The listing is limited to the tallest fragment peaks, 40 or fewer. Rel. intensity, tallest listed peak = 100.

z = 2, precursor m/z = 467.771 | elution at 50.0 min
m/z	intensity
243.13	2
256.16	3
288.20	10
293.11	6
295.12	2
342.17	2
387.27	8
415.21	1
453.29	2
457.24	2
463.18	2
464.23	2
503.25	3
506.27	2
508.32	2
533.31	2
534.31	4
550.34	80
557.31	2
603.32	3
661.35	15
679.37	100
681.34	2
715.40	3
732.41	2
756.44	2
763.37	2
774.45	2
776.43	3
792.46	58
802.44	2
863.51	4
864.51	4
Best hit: AALEYVIR
Est. probability: 99%
PTMs: none | Explained intensity: 83% | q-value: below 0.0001
Fragment matches:
int. LE	243.13
b3	256.16
y2	288.20
y3	387.27
y4-NH3	533.31
y4	550.34
y5-H2O	661.35
y5	679.37
y6-H2O	774.45
y6	792.46
y7	863.51

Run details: Sample species: Flavobacterium johnsoniae. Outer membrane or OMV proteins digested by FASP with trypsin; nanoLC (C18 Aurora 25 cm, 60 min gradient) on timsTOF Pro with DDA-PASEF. The sample: medium: CYE medium. Enzymatic digestion was performed using trypsin. The peptides were measured on timsTOF Pro.